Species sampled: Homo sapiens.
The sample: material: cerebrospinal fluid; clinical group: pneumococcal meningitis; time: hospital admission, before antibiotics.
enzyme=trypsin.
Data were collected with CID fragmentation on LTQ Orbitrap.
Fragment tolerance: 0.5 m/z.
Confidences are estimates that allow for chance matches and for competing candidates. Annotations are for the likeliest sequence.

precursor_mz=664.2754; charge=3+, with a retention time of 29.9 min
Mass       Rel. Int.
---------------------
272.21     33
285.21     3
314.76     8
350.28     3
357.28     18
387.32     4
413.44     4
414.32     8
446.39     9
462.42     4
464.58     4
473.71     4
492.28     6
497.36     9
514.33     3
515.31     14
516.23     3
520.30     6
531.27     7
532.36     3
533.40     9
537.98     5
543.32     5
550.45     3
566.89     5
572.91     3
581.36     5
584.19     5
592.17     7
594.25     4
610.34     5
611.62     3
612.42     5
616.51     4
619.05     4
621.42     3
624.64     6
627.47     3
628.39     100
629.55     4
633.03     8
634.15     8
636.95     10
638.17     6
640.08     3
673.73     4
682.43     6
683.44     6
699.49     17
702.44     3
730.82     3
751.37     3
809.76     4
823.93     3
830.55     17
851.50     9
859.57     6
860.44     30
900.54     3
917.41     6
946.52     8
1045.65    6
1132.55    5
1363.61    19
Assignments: y2 = 272.21, y3 = 387.32, y5 = 531.27, y6 = 628.39, y6(2+) = 314.76, y7 = 699.49, y8 = 859.57, y9 = 946.52, y10(2+) = 537.98, y11(2+) = 581.36, b4 = 520.30, b6 = 830.55, b7 = 917.41, b8 = 1045.65, b9 = 1132.55, b9(2+) = 566.89, b11 = 1363.61, b15(2+) = 860.44, y6-H2O = 610.34, b15-H2O(2+) = 851.50, y5 M+1 = 532.36, y6 M+1 = 629.55
Putative peptide: KFDEYFSQSC[Carbamidomethyl]APGSDPR 99%
Precursor error: -24.2 ppm
Matched intensity: 57%
Cleavages seen: 10 of 16
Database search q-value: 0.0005
Source protein: Lactotransferrin (LTF, P02788)
Protein's organism: Homo sapiens
Cleavage: one end was not made by the enzyme